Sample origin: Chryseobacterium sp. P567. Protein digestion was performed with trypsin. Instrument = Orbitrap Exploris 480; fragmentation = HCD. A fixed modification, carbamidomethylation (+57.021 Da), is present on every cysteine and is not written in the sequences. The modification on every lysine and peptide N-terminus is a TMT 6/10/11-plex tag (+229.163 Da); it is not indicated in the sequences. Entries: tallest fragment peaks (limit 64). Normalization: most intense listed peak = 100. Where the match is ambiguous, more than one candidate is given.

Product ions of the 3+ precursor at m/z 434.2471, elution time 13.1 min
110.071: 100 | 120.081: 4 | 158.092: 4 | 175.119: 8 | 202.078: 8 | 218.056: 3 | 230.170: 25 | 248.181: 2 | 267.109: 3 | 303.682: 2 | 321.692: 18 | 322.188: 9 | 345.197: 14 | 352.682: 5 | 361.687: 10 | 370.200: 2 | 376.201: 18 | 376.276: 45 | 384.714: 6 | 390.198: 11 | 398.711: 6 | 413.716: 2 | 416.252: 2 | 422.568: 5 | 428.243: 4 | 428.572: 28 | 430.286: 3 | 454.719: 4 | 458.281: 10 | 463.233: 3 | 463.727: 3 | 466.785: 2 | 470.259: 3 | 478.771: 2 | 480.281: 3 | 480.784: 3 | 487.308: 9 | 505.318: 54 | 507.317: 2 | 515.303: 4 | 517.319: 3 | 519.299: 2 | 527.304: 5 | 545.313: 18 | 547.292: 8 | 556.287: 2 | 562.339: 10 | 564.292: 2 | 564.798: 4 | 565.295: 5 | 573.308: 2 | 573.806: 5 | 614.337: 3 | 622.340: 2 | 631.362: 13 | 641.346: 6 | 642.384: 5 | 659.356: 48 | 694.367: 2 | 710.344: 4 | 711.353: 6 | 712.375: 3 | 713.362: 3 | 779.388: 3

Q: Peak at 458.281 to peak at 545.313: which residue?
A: Observed difference: 87.032. Matching residue: serine (S). Residue mass: 87.032.

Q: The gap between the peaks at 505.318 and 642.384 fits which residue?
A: The observed gap, 137.066, agrees with the residue mass of histidine (H), 137.059.

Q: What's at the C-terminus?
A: Lysine, symbol K.

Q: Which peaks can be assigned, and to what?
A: H immonium 110.071; y2 505.318; b4 659.356; y1 376.276; prec-17^3+ 428.572; whole tag 230.170; y3^2+ 321.692; b3 545.313; b1 345.197; a4 631.362; b5-17^2+ 390.198; b2 458.281; y2-18 487.308; b5^2+ 398.711; b4-18 641.346; b3-18 527.304; y3 642.384; b6-17^2+ 454.719; prec-18^3+ 428.243; a2 430.286; b5-17 779.388; y6-17^2+ 470.259; a3 517.319; b6^2+ 463.233; internal HE 267.109; y4-17^2+ 370.200; y6^2+ 478.771; y5-17^2+ 413.716

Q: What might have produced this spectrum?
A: DLSNHEK
Match confidence: 0.99